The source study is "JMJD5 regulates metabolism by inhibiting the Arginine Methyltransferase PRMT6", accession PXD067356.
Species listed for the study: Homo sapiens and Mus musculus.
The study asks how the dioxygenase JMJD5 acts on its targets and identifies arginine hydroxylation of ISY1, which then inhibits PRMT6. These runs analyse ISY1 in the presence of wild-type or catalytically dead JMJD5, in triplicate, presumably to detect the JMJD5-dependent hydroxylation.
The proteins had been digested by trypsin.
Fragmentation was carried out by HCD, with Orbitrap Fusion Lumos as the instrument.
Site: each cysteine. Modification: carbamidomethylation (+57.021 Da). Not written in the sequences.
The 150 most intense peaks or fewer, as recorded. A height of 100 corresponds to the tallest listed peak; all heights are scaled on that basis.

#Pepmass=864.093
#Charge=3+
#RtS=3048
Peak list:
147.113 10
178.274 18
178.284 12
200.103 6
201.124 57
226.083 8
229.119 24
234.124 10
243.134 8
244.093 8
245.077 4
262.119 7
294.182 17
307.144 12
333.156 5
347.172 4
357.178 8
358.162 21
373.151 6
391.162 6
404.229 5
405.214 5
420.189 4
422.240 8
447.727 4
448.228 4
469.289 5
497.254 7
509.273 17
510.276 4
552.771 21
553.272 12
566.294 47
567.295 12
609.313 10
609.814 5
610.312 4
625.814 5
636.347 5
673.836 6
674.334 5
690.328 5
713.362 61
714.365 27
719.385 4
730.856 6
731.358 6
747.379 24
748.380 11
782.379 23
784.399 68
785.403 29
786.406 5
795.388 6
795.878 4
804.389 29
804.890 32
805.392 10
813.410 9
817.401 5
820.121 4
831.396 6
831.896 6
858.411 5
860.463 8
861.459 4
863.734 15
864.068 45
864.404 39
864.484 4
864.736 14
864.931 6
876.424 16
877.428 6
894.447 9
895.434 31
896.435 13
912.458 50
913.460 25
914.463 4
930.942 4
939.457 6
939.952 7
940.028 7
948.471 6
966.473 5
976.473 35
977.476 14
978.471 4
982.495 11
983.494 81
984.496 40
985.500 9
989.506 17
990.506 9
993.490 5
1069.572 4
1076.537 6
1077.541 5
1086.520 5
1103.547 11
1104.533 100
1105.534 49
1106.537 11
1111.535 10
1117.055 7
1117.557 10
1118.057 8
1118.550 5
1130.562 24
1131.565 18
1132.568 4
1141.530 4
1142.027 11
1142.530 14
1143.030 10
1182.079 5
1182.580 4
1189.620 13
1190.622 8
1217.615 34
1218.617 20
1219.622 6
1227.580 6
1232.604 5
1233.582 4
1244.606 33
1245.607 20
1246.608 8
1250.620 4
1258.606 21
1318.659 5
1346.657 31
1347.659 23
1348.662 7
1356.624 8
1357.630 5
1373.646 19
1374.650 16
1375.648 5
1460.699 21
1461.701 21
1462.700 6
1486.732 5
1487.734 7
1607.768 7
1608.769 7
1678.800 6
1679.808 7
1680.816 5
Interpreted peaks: 1104.53 [b9] | 983.49 [y9] | 784.40 [y7] | 713.36 [y6] | 201.12 [a2] | 912.46 [y8] | 1105.53 [b9 iso1] | 566.29 [y5] | 984.50 [y9 iso1] | 976.47 [b8] | 1217.62 [b10] | 1244.61 [y11] | 804.89 [b13(2+) iso1] | 895.43 [y8-NH3] | 1346.66 [b11] | 804.39 [b13(2+)] | 785.40 [y7 iso1] | 714.37 [y6 iso1] | 913.46 [y8 iso1] | 747.38 [int(PRTTYQ)] | 229.12 [b2] | 1130.56 [y10] | 1347.66 [b11 iso1] | 358.16 [b3] | 1461.70 [b12 iso1] | 1460.70 [b12] | 552.77 [b9(2+)] | 1218.62 [b10 iso1] | 1245.61 [y11 iso1] | 1373.65 [y12] | 1131.57 [y10 iso1] | 509.27 [y4] | 294.18 [y2] | 1374.65 [y12 iso1] | 977.48 [b8 iso1] | 1189.62 [a10] | 896.44 [y8-NH3 iso1] | 567.30 [y5 iso1] | 553.27 [b9(2+) iso1] | 1106.54 [b9 iso2] | 748.38 [int(PRTTYQ) iso1] | 147.11 [y1] | 1117.56 [y19(2+) iso1] | 805.39 [b13(2+) iso2] | 234.12 [int(NF-CO)] | 609.31 [b10(2+)] | 985.50 [y9 iso2] | 813.41 [b7] | 894.45 [y8-H2O] | 244.09 [int(EN)] | 357.18 [int(IEN)] | 226.08 [int(EN-H2O)] | 1190.62 [a10 iso1] | 1356.62 [y12-NH3] | 422.24 [y3] | 243.13 [int(IE)] | 1118.06 [y19(2+) iso2] | 1246.61 [y11 iso2] | 262.12 [int(NF)] | 1348.66 [b11 iso2] | 1679.81 [b14 iso1] | 939.95 [b16(2+) iso1] | 1608.77 [b13 iso1] | 1607.77 [b13] | 1117.06 [y19(2+)] | 1487.73 [y13 iso1] | 731.36 [b12(2+) iso1] | 730.86 [b12(2+)] | 200.10 [int(AQ)] | 1076.54 [a9] | 939.46 [b16(2+)] | 1462.70 [b12 iso2] | 1678.80 [b14] | 391.16 [int(ENF)] | 1227.58 [y11-NH3] | 1219.62 [b10 iso2] | 673.84 [b11(2+)] | 831.90 [b14-NH3(2+) iso1] | 831.40 [b14-NH3(2+)] | 373.15 [int(ENF-H2O)] | 1357.63 [y12-NH3 iso1] | 609.81 [b10(2+) iso1] | 404.23 [y3-H2O] | 405.21 [y3-NH3] | 674.33 [b11(2+) iso1] | 1077.54 [a9 iso1] | 1086.52 [b9-H2O] | 858.41 [prec-NH3(3+)] | 1375.65 [y12 iso2] | 1318.66 [a11] | 1118.55 [y19(2+) iso3] | 1486.73 [y13] | 966.47 [y9-NH3] | 786.41 [y7 iso2] | 1680.82 [b14 iso2] | 333.16 [int(NFA)] | 347.17 [int(FAQ)] | 914.46 [y8 iso2] | 510.28 [y4 iso1] | 420.19 [int(FGSQ)] | 930.94 [b16-NH3(2+)] | 610.31 [b10(2+) iso2] | 448.23 [y8-H2O(2+) iso1] | 978.47 [b8 iso2] | 1132.57 [y10 iso2] | 447.73 [y8-H2O(2+)] | 795.88 [b13-NH3(2+)]
First choice: DIEPRTTYQIENFAQAFGSQFK, probability 0.99
Modifications: none; Formula: C117H172N30O37; Calculated mass: 2589.2500 Da; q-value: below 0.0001